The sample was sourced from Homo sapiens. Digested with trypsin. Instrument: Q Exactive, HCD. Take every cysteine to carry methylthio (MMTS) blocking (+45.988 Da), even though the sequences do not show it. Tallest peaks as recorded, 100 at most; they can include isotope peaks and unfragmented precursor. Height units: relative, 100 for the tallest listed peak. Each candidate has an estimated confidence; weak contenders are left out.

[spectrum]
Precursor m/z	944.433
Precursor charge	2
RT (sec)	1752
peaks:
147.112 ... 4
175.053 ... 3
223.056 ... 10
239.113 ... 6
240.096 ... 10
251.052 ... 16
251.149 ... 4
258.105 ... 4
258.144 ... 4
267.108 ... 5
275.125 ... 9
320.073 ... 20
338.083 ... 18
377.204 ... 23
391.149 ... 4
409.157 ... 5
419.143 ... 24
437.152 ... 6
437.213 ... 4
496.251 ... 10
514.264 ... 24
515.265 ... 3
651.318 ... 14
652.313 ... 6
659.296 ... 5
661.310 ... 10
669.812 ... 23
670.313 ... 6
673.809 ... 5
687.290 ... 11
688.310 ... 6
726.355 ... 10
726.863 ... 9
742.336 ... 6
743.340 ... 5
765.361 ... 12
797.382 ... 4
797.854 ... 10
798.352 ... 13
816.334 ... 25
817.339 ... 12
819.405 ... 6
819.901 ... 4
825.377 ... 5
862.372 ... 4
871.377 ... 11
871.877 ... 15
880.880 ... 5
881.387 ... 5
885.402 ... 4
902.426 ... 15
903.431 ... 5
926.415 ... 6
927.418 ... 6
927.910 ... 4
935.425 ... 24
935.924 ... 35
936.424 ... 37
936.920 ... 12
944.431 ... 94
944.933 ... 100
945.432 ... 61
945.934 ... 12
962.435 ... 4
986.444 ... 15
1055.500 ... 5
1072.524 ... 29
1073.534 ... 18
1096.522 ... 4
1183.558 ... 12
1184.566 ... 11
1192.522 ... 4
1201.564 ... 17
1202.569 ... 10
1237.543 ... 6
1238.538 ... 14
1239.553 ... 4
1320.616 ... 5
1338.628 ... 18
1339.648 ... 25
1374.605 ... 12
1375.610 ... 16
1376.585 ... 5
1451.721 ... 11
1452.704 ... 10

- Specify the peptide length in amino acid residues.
  Its length is 16 residues.

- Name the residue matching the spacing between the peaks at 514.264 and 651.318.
  It works out to 137.054, which fits histidine (H) (residue mass 137.059).

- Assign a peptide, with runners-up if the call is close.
  TCSVLHEGLHNHHTEK
Probability correct: 99%

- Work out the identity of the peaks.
  y1 147.11, y3 377.20, y4 514.26, y5 651.32, y6 765.36, y7 902.43, y9 1072.52, y10 1201.56, y11 1338.63, y11^2+ 669.81, y12 1451.72, y12^2+ 726.36, y14^2+ 819.41, b2 251.05, b3 338.08, b4 437.15, b6 687.29, b7 816.33, b9 986.44, b11 1237.54, b12 1374.61, b15^2+ 871.38, y2-H2O 258.14, y4-H2O 496.25, y7-NH3 885.40, y9-NH3 1055.50, y10-H2O 1183.56, y11-H2O 1320.62, y11-NH3^2+ 661.31, b3-H2O 320.07, b4-H2O 419.14, b14-H2O^2+ 797.85, b14-NH3^2+ 798.35, b15-H2O^2+ 862.37, a2 223.06, a4 409.16, a6 659.30, parent-H2O^2+ 935.43, parent-NH3^2+ 935.92, parent^2+ 944.43, int. HT 239.11, int. LH 251.15, int. HE 267.11, int. HH 275.13, int. LHEG 437.21, y4 isotope 515.27, y11^2+ isotope 670.31, y12^2+ isotope 726.86, b7 isotope 817.34, y14^2+ isotope 819.90, b15^2+ isotope 871.88, y7 isotope 903.43, parent-NH3^2+ isotope 936.42, parent-NH3^2+ 2nd isotope 936.92, parent^2+ isotope 944.93, parent^2+ 2nd isotope 945.43, parent^2+ 3rd isotope 945.93, y9 isotope 1073.53, y10-H2O isotope 1184.57, y10 isotope 1202.57, b12 isotope 1375.61

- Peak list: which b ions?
  b2, b3, b4, b6, b7, b9, b11, b12 and b15.